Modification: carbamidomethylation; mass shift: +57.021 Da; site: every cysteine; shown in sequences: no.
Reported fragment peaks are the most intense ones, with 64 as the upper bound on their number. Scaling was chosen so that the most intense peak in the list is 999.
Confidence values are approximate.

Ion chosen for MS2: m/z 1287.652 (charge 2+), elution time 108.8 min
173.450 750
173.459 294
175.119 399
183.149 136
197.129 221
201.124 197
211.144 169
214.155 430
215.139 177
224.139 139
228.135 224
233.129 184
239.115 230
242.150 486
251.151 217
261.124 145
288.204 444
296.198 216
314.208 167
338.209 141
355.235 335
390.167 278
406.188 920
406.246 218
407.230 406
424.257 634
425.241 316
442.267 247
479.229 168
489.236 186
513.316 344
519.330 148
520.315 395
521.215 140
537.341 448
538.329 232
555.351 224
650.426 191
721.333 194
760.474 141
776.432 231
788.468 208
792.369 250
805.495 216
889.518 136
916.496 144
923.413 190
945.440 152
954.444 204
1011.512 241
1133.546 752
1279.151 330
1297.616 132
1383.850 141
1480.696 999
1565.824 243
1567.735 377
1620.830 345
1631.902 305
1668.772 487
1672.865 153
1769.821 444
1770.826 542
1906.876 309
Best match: QILSLLHTTSPSYPLMASLDCAR [99%]
Modifications: only the fixed ones | Chemical formula: C112H184N30O35S2 | Monoisotopic mass: 2573.2982 Da | Cleavages seen: 16 of 22 | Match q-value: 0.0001 | Protein match: arginase (cad, D5RE99) | Location: 255-277 | Protein's organism: Fusobacterium nucleatum | Neutral mass: 2573.289 Da | Order not shown by the fragments: Q1-I2, P11-Y13, P14-L15, S18-L19, C21-A22
Labelled peaks: y13 = 1480.696, y3 = 406.188, y10 = 1133.546, b4-H2O = 424.257, y16 13C = 1770.826, y15 = 1668.772, b2 = 242.150, b5-H2O = 537.341, y16 = 1769.821, a2 = 214.155, y1 = 175.119, y14 = 1567.735, b3 = 355.235, precursor-NH3 2+ = 1279.151, b4-NH3 = 425.241, y17 = 1906.876, y7 = 792.369, b4 = 442.267, b5-NH3 = 538.329, int HT = 239.115, b5 = 555.351, int LH = 251.151, int ILS-H2O = 296.198, b7 = 805.495, b7-NH3 = 788.468, int LS = 201.124, y6 = 721.333, b6-H2O = 650.426, y8 = 923.413, int YP-CO = 233.129, int PL = 211.144, int ILS = 314.208, y17-NH3 2+ = 945.440, int YP = 261.124, b3-NH3 = 338.209, y4 = 521.215, b2-H2O = 224.139, int PL-CO = 183.149, b8-NH3 = 889.518

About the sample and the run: The material is from Fusobacterium nucleatum subsp. nucleatum ATCC 23726. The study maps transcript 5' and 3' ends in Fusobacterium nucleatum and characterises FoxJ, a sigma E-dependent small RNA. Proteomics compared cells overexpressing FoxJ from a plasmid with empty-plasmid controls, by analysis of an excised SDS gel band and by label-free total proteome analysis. The sample: strain: ATCC 23726; material: cells; genome: NZ_CP028109.1. Protease used: trypsin. Measured on Orbitrap Fusion (HCD).